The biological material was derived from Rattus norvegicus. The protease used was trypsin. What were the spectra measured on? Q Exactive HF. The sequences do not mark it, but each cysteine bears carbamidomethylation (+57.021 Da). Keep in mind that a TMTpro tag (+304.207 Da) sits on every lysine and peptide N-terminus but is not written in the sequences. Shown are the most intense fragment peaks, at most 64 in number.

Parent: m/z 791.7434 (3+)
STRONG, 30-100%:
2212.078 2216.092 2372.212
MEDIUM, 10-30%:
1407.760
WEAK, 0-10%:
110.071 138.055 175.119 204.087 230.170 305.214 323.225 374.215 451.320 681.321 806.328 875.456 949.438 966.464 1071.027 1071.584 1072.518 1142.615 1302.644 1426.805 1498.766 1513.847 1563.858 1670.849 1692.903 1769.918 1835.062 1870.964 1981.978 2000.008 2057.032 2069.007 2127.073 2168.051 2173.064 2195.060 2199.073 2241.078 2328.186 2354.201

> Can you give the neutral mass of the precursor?
Neutral mass = 3 × (m/z − 1.00728) = 2372.208 Da.

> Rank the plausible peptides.
SCEERPPAAPVATVTEGAAR
ID confidence: near certain, 99%

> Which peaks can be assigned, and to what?
y1 at 175.12, y4 at 374.22, y9 at 875.46, y11 at 1071.58, y12 at 1142.62, y15 at 1407.76, y16 at 1563.86, y17 at 1692.90, y19 at 1981.98, b3 at 681.32, b5 at 966.46, b9 at 1302.64, b11 at 1498.77, b13 at 1670.85, b14 at 1769.92, b15 at 1870.96, b16 at 2000.01, b17 at 2057.03, b5-NH3 at 949.44, cleaved tag at 305.21

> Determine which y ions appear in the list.
y1, y4, y9, y11, y12, y15, y16, y17 and y19.

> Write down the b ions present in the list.
b3, b5, b9, b11, b13, b14, b15, b16 and b17.

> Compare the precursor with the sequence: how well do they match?
Taking 791.7432 as the calculated m/z, the error equals +0.2 ppm.

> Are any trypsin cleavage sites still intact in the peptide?
No missed cleavages.